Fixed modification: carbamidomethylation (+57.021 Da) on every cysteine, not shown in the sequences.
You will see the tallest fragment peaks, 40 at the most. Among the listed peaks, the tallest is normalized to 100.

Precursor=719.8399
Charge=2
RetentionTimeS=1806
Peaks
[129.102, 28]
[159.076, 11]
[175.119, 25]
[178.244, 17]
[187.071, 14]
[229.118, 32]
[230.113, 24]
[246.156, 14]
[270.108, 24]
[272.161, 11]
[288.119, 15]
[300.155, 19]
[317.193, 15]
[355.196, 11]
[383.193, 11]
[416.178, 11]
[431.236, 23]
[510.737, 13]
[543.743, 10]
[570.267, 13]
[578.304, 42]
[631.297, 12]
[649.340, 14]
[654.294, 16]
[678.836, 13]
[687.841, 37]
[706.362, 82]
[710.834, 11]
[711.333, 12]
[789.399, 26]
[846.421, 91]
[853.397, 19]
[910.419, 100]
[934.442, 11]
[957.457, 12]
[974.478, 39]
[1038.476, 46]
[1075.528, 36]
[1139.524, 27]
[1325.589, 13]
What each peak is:
m/z 175.119: y1+
m/z 246.156: y2+
m/z 317.193: y3+
m/z 431.236: y4+
m/z 578.304: y5+
m/z 649.340: y6+
m/z 706.362: y7+
m/z 853.397: y8+
m/z 910.419: y9+
m/z 1038.476: y10+
m/z 1139.524: y11+
m/z 570.267: y11++
m/z 1325.589: y13+
m/z 229.118: b2+
m/z 300.155: b3+
m/z 789.399: y8-CH4SO+
m/z 846.421: y9-CH4SO+
m/z 974.478: y10-CH4SO+
m/z 1075.528: y11-CH4SO+
m/z 654.294: y13-H2O++
m/z 383.193: b4-H2O+
m/z 272.161: a3+
m/z 687.841: precursor-CH4SO++
m/z 710.834: precursor-H2O++
m/z 711.333: precursor-NH3++
m/z 159.076: internal N[+0.9840]A-CO
m/z 187.071: internal N[+0.9840]A
m/z 230.113: internal TQ
m/z 270.108: internal N[+0.9840]AT-H2O
m/z 288.119: internal N[+0.9840]AT
m/z 416.178: internal N[+0.9840]ATQ
Peptide candidates:
1. IN[+0.9840]ATQGM[+15.9949]GAFNAAR | firm
Mods: deamidation on N2 and oxidation on M7 | Elemental formula: C59H95N19O21S | Precursor mass error: -1.3 ppm | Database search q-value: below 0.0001 | Neutral mass: 1437.665 Da | Residues the ladder does not order: none

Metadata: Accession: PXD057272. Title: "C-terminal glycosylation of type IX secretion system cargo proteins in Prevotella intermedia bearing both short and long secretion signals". The sample was sourced from Prevotella intermedia ATCC 25611 = DSM 20706. Sample conditions: strain: ATCC 25611; medium: brain-heart infusion and tryptic soy broth with hemin, vitamin K and cysteine; time: 24 h growth. Proteolytic enzyme: trypsin. Instrument = Orbitrap Fusion Lumos; fragmentation = HCD.